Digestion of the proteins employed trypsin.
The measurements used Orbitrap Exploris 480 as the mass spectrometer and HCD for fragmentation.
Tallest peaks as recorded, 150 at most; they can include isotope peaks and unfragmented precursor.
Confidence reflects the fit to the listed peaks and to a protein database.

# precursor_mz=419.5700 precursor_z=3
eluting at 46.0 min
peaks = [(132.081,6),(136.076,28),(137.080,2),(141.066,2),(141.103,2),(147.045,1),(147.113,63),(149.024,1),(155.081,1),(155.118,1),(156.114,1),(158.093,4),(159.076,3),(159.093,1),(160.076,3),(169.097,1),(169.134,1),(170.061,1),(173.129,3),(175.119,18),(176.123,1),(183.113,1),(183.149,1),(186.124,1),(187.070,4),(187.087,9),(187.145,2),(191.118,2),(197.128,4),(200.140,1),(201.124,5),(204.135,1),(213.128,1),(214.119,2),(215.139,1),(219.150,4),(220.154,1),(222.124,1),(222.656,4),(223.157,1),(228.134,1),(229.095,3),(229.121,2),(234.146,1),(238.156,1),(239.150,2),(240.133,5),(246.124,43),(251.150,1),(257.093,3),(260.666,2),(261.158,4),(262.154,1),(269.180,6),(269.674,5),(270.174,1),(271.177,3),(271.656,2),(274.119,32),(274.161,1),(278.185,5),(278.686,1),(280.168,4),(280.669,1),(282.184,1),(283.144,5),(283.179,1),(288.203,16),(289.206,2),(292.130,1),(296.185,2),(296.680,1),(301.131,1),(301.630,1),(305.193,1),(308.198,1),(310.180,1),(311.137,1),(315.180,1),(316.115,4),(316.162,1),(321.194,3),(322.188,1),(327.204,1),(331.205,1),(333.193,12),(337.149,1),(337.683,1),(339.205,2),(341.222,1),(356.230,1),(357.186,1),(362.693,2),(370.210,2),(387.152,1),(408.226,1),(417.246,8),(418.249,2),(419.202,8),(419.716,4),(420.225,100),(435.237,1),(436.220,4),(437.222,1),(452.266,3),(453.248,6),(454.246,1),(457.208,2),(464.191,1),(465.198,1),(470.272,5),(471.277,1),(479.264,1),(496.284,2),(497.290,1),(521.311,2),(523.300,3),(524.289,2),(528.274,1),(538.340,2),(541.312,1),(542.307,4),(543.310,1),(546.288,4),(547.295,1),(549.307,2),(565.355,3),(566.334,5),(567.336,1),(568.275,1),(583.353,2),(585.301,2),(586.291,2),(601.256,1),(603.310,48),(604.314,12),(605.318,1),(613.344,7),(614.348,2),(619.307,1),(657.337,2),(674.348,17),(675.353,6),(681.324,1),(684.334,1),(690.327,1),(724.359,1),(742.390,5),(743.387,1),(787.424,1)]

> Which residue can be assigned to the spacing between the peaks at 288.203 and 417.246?
The two peaks differ by 129.043; this matches glutamate (E), residue mass 129.043.

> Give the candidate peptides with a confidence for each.
QKVNIAGEEIR
Est. probability: 99%
Could also be: nothing close

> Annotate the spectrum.
158.093 is y1-NH3; 175.119 is y1; 176.123 is y1 iso1; 239.150 is b2-H2O; 240.133 is b2-NH3; 271.177 is y2-NH3; 283.179 is b5-H2O^2; 288.203 is y2; 289.206 is y2 iso1; 316.115 is GEE internal; 327.204 is VNI internal; 339.205 is b3-NH3; 356.230 is b3; 387.152 is AGEE internal; 417.246 is y3; 418.249 is y3 iso1; 452.266 is b4-H2O; 453.248 is b4-NH3; 470.272 is b4; 471.277 is b4 iso1; 528.274 is y4-H2O; 546.288 is y4; 547.295 is y4 iso1; 566.334 is b5-NH3; 567.336 is b5-NH3 iso1; 583.353 is b5; 585.301 is y5-H2O; 603.310 is y5; 604.314 is y5 iso1; 605.318 is y5 iso2; 674.348 is y6; 675.353 is y6 iso1

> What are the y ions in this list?
y1, y2, y3, y4, y5 and y6.

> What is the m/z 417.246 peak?
m/z 417.246, ion y3, the last 3 residues (EIR), charge 1+.

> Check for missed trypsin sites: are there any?
1 skipped, after K2.